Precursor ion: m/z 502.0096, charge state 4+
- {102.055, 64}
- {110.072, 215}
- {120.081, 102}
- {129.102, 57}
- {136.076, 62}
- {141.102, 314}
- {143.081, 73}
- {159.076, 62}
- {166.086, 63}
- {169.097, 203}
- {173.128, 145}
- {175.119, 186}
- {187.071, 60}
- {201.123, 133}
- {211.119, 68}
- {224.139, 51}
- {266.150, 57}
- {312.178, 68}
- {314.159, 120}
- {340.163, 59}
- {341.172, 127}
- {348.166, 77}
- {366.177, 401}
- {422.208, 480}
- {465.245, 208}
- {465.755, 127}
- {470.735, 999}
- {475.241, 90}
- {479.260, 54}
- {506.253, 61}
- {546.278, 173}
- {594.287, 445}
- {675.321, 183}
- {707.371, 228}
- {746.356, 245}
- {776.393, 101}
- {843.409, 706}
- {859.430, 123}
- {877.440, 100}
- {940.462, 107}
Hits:
1. DLHVEISTVAPPAEAYHR - 0.99
Modifications: none; Formula: C89H137N25O28; Precursor mass error: +1.4 ppm; Cleavages seen: 13 of 17; Source protein: QKR58E-1 (qkr58E-1, O44435); Protein's organism: Drosophila melanogaster; Precursor neutral mass: 2004.009 Da
Ions assigned:
- {102.055, 64} = E immonium
- {110.072, 215} = H immonium
- {120.081, 102} = ?
- {129.102, 57} = ?
- {136.076, 62} = Y immonium
- {141.102, 314} = int. AP-CO
- {143.081, 73} = ?
- {159.076, 62} = ?
- {166.086, 63} = ?
- {169.097, 203} = int. AP
- {173.128, 145} = ?
- {175.119, 186} = y1
- {187.071, 60} = ?
- {201.123, 133} = a2
- {211.119, 68} = ?
- {224.139, 51} = ?
- {266.150, 57} = int. APP
- {312.178, 68} = y2
- {314.159, 120} = y8+++
- {340.163, 59} = ?
- {341.172, 127} = ?
- {348.166, 77} = b3-H2O
- {366.177, 401} = b3
- {422.208, 480} = y7++
- {465.245, 208} = b4
- {465.755, 127} = ?
- {470.735, 999} = y8++
- {475.241, 90} = y3
- {479.260, 54} = int. LHVE
- {506.253, 61} = y9++
- {546.278, 173} = y4
- {594.287, 445} = b5
- {675.321, 183} = y5
- {707.371, 228} = b6
- {746.356, 245} = y6
- {776.393, 101} = b7-H2O
- {843.409, 706} = y7
- {859.430, 123} = ?
- {877.440, 100} = b8-H2O
- {940.462, 107} = y8

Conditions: The sample material stems from Drosophila melanogaster. Protein digestion was performed with trypsin. Recorded with HCD fragmentation (instrument: Q Exactive).